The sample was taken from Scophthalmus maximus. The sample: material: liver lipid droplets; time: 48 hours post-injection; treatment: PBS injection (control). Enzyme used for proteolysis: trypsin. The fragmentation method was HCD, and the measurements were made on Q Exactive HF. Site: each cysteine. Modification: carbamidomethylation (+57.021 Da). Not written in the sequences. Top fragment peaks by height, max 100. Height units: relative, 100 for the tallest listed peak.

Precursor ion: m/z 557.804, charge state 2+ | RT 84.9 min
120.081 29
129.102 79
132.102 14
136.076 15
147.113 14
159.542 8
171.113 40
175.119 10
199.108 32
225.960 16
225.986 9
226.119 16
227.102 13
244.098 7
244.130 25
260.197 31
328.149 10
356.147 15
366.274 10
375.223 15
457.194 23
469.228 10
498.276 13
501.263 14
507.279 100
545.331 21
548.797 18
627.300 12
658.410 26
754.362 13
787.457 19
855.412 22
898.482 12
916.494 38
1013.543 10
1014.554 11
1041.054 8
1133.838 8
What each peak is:
y(1) +L 132.102
y(2) +K 260.197
y(3) +D 375.223
y(5) +GI 545.331
y(6) +L 658.410
y(7) +E 787.457
y(8) +E 916.494
y(9) +P 1013.543
y(9)(2+) 507.279
b(2) +TP 199.108
b(3) +E 328.149
b(4) +E 457.194
b(6) +LG 627.300
b(8) +ID 855.412
y(8)-H2O 898.482
y(9)-H2O(2+) 498.276
a(2) 171.113
precursor-H2O(2+) 548.797
int PE 227.102
int DK 244.130
int PEE 356.147
int PEEL 469.228
y(9) isotope 1014.554
Top hit: TPEELGIDKL
Match confidence: 99%
Alternatives: nothing close
Calculated mass: 1113.5918 Da
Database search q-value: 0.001
Stretches of unproven order: none